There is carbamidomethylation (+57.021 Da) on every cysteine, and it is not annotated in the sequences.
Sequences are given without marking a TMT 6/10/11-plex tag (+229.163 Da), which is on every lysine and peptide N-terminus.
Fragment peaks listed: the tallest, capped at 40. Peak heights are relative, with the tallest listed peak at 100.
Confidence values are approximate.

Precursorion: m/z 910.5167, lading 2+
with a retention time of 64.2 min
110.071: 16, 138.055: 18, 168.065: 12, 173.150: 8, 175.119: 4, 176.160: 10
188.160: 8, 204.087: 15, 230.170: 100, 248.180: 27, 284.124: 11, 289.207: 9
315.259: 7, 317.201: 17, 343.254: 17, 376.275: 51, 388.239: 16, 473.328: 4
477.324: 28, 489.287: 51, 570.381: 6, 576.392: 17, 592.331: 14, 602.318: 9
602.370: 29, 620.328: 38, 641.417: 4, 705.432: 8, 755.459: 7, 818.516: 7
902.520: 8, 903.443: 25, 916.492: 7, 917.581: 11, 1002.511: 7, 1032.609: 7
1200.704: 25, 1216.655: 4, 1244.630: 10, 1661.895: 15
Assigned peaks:
* 376.28 = y1+ +K
* 477.32 = y2+ +T
* 576.39 = y3+ +V
* 705.43 = y4+ +E
* 818.52 = y5+ +L
* 917.58 = y6+ +V
* 1032.61 = y7+ +D
* 1200.70 = y9+ +PA
* 317.20 = b1+ +S
* 388.24 = b2+ +A
* 489.29 = b3+ +T
* 620.33 = b4+ +M
* 903.44 = b7+ +PAD
* 1002.51 = b8+ +V
* 1244.63 = b10+ +LE
* 602.32 = b4-H2O+
* 289.21 = a1+
* 592.33 = a4+
* 284.12 = int(PAD)
* 230.17 = whole tag
Likeliest peptide: SATMPADVLEVTK (0.99)
Mods: only the fixed ones | Formula: C74[13C]8H140N16[15N]2O25S | Error: +1.2 ppm | Explained intensity: 67% | Bonds covered: 11 of 12 | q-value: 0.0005 | Precursor neutral mass: 1819.019 Da | Termini: one end was not made by the enzyme

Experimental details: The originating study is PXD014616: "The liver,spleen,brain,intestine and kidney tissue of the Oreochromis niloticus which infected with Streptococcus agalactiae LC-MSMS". The sample material stems from Oreochromis niloticus niloticus. Conditions of this sample: fraction: 10. Digest: trypsin. Spectra were acquired by HCD fragmentation; the instrument was Q Exactive.